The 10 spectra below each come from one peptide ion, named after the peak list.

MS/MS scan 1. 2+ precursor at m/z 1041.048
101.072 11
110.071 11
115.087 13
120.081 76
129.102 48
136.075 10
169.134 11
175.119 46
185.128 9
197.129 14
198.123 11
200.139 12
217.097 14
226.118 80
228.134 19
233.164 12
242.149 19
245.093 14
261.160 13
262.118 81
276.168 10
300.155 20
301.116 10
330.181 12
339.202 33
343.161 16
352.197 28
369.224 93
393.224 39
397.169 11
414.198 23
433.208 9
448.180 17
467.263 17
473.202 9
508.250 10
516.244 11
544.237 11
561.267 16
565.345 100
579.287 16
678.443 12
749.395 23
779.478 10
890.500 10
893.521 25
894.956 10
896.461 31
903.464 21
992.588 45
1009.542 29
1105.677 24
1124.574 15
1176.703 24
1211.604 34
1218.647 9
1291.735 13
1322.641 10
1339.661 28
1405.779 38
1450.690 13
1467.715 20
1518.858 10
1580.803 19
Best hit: KFPQLQQSDIFGLADAFR
Reliability: 99%
Fragment annotation: 101.07 imm Q, 120.08 imm F, 175.12 y1, 242.15 int GLA, 276.17 b2, 300.16 int LAD, 339.20 int PQL, 393.22 y3, 433.21 int DIFG, 467.26 int PQLQ, 508.25 y4, 579.29 y5, 749.40 y7, 894.96 y16-NH3++, 896.46 y8, 903.46 y16++, 1009.54 y9, 1124.57 y10, 1211.60 y11, 1322.64 y12-NH3, 1339.66 y12, 1450.69 y13-NH3, 1467.72 y13, 1580.80 y14

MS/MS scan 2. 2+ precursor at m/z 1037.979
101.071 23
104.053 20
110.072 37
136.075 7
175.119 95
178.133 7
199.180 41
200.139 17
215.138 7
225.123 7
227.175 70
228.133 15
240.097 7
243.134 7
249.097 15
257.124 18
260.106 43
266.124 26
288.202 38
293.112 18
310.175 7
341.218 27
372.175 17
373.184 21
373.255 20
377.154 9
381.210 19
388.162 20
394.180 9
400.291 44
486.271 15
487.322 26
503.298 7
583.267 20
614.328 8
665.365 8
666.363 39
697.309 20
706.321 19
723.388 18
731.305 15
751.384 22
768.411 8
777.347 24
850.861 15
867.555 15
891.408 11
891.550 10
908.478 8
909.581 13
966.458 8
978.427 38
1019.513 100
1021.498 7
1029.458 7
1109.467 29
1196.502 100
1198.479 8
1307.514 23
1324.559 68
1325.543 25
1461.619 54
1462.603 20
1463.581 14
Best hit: ILMQQHQSMSNAC(cam)EELR
Reliability: 99%
Fragment annotation: 101.07 imm Q, 104.05 imm M, 110.07 imm H, 175.12 y1, 199.18 a2, 215.14 int EL-CO, 225.12 int EL-H2O, 227.18 b2, 243.13 int EL, 257.12 int QQ, 260.11 int MQ, 266.12 int QH, 288.20 y2, 372.18 int EEL, 388.16 int MQQ, 394.18 int QQH, 486.27 b4, 614.33 b5, 706.32 y5, 731.31 y12++, 751.38 b6, 777.35 y6, 850.86 y14-NH3++, 891.41 y7, 978.43 y8, 1029.46 precursor-NH3++, 1109.47 y9, 1196.50 y10, 1307.51 y11-NH3, 1324.56 y11, 1461.62 y12

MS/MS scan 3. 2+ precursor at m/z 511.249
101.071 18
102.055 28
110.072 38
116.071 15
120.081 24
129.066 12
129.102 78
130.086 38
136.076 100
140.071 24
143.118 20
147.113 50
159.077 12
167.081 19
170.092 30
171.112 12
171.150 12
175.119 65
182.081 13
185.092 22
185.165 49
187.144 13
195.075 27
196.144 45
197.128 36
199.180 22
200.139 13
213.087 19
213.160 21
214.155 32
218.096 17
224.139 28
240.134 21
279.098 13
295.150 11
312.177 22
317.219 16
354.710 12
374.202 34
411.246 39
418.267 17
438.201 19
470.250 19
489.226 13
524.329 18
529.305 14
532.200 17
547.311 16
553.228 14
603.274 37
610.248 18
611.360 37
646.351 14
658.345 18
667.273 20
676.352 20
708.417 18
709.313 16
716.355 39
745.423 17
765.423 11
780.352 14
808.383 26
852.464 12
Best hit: QLINDSGM(ox)K
Reliability: 90%
Fragment annotation: 101.07 a1, 129.10 y1-H2O, 130.09 y1-NH3, 147.11 y1, 214.16 a2, 224.14 b2-H2O, 374.20 y4-CH4SO, 438.20 y4, 489.23 y5-CH4SO, 553.23 y5, 603.27 y6-CH4SO, 667.27 y6, 716.36 y7-CH4SO, 780.35 y7

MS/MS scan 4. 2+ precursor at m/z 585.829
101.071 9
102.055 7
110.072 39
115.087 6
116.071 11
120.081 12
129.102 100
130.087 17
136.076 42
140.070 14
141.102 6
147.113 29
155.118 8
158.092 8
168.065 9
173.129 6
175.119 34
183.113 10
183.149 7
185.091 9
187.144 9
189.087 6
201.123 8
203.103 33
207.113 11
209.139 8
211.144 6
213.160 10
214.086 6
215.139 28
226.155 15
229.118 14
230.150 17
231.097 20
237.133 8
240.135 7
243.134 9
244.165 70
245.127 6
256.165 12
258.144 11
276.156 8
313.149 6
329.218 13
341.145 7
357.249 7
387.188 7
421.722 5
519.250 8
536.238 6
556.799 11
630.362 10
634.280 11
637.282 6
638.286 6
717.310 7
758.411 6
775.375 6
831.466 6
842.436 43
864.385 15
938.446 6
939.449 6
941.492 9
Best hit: TKVPDENIVR
Reliability: 90%
Fragment annotation: 102.06 imm E, 158.09 y1-NH3, 175.12 y1, 230.15 b2, 329.22 b3, 421.72 y7++, 630.36 y5, 842.44 y7

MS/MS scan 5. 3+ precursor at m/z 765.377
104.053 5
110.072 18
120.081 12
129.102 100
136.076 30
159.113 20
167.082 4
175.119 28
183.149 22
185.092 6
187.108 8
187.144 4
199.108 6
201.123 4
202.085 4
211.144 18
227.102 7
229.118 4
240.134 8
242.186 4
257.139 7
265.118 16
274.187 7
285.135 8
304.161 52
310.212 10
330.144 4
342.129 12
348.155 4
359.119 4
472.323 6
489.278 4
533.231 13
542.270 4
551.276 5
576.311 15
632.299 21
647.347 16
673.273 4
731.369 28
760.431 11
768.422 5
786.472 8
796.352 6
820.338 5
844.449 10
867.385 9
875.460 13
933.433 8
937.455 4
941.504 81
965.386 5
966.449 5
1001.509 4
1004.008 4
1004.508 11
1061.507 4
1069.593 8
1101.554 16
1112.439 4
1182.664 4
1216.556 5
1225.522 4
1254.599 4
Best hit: YEKGENDEFLKPIVVGGDER
Reliability: 99%
Fragment annotation: 120.08 imm F, 136.08 imm Y, 175.12 y1, 183.15 int PI-CO, 211.14 int PI, 242.19 int LK, 265.12 a2, 304.16 y2, 310.21 int PIV, 359.12 int END, 533.23 y5, 632.30 y6, 731.37 y7, 844.45 y8, 937.46 y17++, 941.50 y9, 965.39 b8, 1001.51 y18++, 1069.59 y10, 1112.44 b9, 1182.66 y11, 1225.52 b10

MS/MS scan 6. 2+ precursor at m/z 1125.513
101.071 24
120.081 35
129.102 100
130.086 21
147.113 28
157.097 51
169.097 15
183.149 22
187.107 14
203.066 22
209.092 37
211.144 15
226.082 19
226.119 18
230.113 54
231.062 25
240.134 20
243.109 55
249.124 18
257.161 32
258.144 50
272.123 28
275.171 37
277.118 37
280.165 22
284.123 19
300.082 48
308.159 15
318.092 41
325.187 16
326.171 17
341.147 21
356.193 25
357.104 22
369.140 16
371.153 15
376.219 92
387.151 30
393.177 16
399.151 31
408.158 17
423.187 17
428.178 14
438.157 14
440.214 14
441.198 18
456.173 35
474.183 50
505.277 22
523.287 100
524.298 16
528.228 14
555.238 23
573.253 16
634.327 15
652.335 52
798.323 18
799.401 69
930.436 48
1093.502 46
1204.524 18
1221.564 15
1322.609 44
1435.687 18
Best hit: GVDDSVNQLTQYMFEFTQK
Reliability: 90%
Fragment annotation: 101.07 imm Q, 120.08 imm F, 129.10 a2, 130.09 y1-NH3, 147.11 y1, 157.10 b2, 169.10 int SV-H2O, 187.11 int SV, 203.07 int DS, 230.11 int TQ, 231.06 int DD, 243.11 int NQ, 249.12 int FT, 257.16 y2-H2O, 258.14 y2-NH3, 272.12 b3, 275.17 y2, 277.12 int FE, 300.08 int DDS-H2O, 318.09 int DDS, 356.19 int NQL, 369.14 b4-H2O, 376.22 y3, 387.15 b4, 393.18 int TQY, 408.16 int MFE, 456.17 b5-H2O, 474.18 b5, 505.28 y4-H2O, 523.29 y4, 555.24 b6-H2O, 573.25 b6, 652.34 y5, 798.32 b8-NH3, 799.40 y6, 930.44 y7, 1093.50 y8, 1204.52 y9-NH3, 1221.56 y9, 1322.61 y10, 1435.69 y11

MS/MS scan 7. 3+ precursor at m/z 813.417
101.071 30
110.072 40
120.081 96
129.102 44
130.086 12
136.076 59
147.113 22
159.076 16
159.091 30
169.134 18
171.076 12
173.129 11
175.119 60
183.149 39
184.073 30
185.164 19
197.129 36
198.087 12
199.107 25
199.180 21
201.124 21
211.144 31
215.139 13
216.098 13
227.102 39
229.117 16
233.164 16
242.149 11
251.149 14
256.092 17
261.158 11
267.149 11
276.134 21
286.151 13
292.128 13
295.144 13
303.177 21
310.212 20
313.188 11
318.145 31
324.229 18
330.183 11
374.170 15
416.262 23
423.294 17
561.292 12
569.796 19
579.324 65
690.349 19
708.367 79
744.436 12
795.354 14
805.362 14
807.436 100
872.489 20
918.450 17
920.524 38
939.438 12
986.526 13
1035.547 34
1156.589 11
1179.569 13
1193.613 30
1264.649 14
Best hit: VPILGTYQNTSAGTDIVEYLQR
Reliability: 90%
Fragment annotation: 101.07 imm Q, 136.08 imm Y, 159.08 int GT, 169.13 a2, 175.12 y1, 183.15 int PI-CO, 197.13 b2, 198.09 int NT-H2O, 201.12 int DI-CO, 211.14 int PI, 216.10 int NT, 229.12 int DI, 242.15 int LQ, 286.15 y2-NH3, 292.13 int YQ, 303.18 y2, 310.21 b3, 324.23 int PIL, 374.17 int NTSA, 416.26 y3, 423.29 b4, 579.32 y4, 690.35 y5-H2O, 708.37 y5, 744.44 b7, 807.44 y6, 872.49 b8, 920.52 y7, 986.53 b9, 1035.55 y8, 1156.59 b11-H2O, 1193.61 y10, 1264.65 y11

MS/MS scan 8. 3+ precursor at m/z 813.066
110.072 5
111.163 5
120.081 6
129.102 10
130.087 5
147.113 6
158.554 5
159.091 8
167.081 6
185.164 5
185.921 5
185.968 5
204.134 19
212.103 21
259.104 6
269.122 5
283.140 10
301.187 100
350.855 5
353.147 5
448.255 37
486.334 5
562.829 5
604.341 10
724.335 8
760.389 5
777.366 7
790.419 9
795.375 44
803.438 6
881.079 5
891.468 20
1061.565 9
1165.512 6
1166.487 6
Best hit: SGNLHTNAPSEGPNAVTWGVFPGK
Reliability: 99%
Fragment annotation: 110.07 imm H, 120.08 imm F, 129.10 y1-H2O, 130.09 y1-NH3, 147.11 y1, 159.09 imm W, 204.13 y2, 212.10 int PN, 259.10 b3, 269.12 int GPN, 283.14 int NAP, 301.19 y3, 448.26 y4, 604.34 y6, 724.34 b7, 777.37 b8-H2O, 790.42 y7, 795.38 b8, 891.47 y8, 1061.57 y10, 1165.51 b12

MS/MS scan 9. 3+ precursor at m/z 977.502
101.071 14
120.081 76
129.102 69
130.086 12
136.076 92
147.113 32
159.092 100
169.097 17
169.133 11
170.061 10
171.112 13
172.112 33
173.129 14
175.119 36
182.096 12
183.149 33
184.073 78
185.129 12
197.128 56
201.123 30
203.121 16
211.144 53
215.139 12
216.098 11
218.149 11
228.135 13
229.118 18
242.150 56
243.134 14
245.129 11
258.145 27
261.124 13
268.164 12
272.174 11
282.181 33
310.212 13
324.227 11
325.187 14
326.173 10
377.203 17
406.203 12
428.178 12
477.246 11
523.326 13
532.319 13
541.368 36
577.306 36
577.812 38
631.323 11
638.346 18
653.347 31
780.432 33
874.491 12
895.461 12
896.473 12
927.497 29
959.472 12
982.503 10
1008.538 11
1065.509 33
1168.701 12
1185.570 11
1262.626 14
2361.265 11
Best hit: LPAIQDPNTDLTLWESGAILEYLTEK
Reliability: 90%
Fragment annotation: 101.07 imm Q, 129.10 y1-H2O, 130.09 y1-NH3, 136.08 imm Y, 147.11 y1, 159.09 imm W, 183.15 a2, 211.14 b2, 216.10 int SGA, 242.15 int GAI, 258.15 y2-H2O, 282.18 b3, 377.20 y3, 428.18 int DPNT, 523.33 b5, 638.35 b6, 653.35 y5, 895.46 y7, 982.50 y17-NH3++, 1065.51 b10, 1262.63 b12-NH3

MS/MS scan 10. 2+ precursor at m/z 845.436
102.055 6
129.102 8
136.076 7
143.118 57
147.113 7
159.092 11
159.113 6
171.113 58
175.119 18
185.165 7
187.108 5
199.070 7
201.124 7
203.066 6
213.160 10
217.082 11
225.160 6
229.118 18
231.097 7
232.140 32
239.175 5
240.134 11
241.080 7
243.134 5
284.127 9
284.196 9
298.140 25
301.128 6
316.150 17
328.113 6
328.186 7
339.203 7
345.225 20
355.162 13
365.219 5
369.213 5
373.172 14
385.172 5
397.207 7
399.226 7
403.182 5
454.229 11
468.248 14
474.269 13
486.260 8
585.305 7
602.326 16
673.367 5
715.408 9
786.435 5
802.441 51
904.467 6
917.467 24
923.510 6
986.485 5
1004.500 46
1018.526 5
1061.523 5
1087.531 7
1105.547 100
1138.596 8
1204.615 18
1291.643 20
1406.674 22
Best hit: AVIDSVTSDSIQEIGR
Reliability: 99%
Fragment annotation: 102.06 imm E, 143.12 a2, 159.11 int SV-CO, 171.11 b2, 175.12 y1, 185.17 int VI-CO, 187.11 int SV, 201.12 int VT, 203.07 int DS, 213.16 int VI, 229.12 int ID, 232.14 y2, 243.13 int EI, 284.20 b3, 298.14 int IDS-H2O, 316.15 int IDS, 328.19 int VID, 345.23 y3, 399.23 b4, 403.18 int DSVT, 468.25 b5-H2O, 474.27 y4, 486.26 b5, 585.31 y5-NH3, 602.33 y5, 715.41 y6, 802.44 y7, 917.47 y8, 986.49 y9-H2O, 1004.50 y9, 1087.53 y10-H2O, 1105.55 y10, 1204.62 y11, 1291.64 y12, 1406.67 y13

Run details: The sample was taken from Neurospora crassa. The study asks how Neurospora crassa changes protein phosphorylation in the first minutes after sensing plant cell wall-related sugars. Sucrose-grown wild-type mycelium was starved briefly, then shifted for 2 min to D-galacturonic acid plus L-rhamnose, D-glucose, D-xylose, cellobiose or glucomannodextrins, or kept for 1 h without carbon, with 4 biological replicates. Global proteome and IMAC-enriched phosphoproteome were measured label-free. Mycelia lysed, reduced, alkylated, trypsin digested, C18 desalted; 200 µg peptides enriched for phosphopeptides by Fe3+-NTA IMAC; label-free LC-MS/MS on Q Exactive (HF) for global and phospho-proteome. Sample conditions: strain: FGSC 2489; genotype: wild type; medium: Vogel's salts, pre-grown on 2% sucrose; treatment: glucomannodextrins; dose: 2 mM; time: 2 minute. Proteolysis was carried out with trypsin.